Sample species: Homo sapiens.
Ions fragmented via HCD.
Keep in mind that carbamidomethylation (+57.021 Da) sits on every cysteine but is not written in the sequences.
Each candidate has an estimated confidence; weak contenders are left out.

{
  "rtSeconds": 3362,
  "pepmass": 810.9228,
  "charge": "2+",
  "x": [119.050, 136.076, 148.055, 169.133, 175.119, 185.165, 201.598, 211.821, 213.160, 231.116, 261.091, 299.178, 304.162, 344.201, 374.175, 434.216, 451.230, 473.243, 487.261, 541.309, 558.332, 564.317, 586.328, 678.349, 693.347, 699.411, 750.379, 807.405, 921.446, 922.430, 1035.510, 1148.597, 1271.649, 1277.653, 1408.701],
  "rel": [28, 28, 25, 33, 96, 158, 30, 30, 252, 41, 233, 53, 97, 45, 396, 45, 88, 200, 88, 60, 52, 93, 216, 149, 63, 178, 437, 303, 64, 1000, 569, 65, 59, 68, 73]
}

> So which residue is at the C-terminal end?
That is arginine (R).

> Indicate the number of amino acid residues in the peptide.
14 amino acid residues.

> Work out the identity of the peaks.
ion	m/z
y1	175.119
a2	185.165
b2	213.160
int. VM	231.116
int. ME	261.091
y2	304.162
b3	344.201
int. MEL	374.175
y3	451.230
b4	473.243
int. MELL	487.261
a5	558.332
y4	564.317
b5	586.328
b6	699.411
y6	750.379
y7	807.405
y8	922.430
y9	1035.510
y10	1148.597
y11	1277.653

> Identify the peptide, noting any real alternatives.
LVMELLN(deam)GGELFER
Probability correct: 99%

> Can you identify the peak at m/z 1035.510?
What appears at m/z 1035.510 is y9, namely the last 9 residues (LNGGELFER), charge 1+.

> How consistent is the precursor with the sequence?
The calculated m/z equals 810.9187; accordingly, the error equals +5.0 ppm.

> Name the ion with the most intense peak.
At m/z 922.430 the ion is y8, which denotes the last 8 residues (NGGELFER), charge 1+.

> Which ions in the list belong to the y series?
y1, y2, y3, y4, y6, y7, y8, y9, y10 and y11.